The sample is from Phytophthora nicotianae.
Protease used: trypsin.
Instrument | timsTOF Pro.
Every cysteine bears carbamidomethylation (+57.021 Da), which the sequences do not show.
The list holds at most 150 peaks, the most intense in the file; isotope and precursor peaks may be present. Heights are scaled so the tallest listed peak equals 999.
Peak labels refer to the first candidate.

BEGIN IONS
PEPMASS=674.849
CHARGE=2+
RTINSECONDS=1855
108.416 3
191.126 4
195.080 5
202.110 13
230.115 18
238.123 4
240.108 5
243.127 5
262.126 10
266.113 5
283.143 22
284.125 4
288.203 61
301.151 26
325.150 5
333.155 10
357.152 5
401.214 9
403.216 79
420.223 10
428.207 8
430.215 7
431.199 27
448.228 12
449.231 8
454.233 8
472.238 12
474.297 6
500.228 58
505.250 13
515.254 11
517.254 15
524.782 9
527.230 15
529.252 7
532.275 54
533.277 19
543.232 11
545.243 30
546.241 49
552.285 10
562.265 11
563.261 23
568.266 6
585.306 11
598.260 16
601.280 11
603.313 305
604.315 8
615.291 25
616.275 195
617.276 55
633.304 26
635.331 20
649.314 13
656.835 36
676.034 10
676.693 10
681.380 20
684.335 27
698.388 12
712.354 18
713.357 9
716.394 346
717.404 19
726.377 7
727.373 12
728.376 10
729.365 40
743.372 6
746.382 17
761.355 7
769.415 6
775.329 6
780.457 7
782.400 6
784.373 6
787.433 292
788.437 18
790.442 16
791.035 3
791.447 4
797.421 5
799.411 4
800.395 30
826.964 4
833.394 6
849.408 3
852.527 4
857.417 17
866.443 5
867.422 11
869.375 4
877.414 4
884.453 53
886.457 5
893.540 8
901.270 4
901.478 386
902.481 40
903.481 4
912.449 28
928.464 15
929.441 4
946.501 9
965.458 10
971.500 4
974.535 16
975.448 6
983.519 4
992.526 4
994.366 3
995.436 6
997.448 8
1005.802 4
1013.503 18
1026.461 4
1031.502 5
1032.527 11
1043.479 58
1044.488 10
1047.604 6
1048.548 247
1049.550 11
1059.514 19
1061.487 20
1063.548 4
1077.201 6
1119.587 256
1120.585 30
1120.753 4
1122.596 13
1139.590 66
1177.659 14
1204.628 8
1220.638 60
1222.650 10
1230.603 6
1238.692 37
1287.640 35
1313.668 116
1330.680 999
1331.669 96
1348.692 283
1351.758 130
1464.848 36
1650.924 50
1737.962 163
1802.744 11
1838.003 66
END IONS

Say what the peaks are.
y8 at 901.48, y6 at 716.39, y5 at 603.31, y7 at 787.43, parent at 1348.69, y10 at 1119.59, y9 at 1048.55, b6-NH3 at 616.28, y2 at 288.20, y11 at 1220.64, b10-H2O at 1043.48, b6-NH3 13C at 617.28, y4 at 532.28, y8-NH3 at 884.45, y8 13C at 902.48, b7-NH3 at 729.37, y10 13C at 1120.59, b5-NH3 at 545.24, b8-NH3 at 800.40, b4-NH3 at 431.20, b6 at 633.30, b3 at 301.15, b6-H2O at 615.29, b3-H2O at 283.14, b10 at 1061.49, y6 13C at 717.40, y4 13C at 533.28, y7 13C at 788.44, b2 at 230.12, b7 at 746.38, b9-H2O at 928.46, y6-H2O at 698.39, b4 at 448.23, y4-NH3 at 515.25, y5-H2O at 585.31, y9 13C at 1049.55, b5 at 562.27, a4 at 420.22, b10-H2O 13C at 1044.49, AFN internal at 333.16, y9 2+ at 524.78, y5 13C at 604.32, b4-H2O at 430.22, y7-H2O at 769.42, b9-NH3 at 929.44, b8-H2O at 799.41, b3-NH3 at 284.13, y8 13C2 at 903.48

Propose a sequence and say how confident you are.
QTAFNALAEDLR
Match confidence: 99%
Competing matches: -
Probably co-isolated: WTSADILVPAAEETRPLR, 3+, precursor 675.70. Ions: b9 at 983.52, y11 at 1238.69, y15 at 1650.92, y16 at 1737.96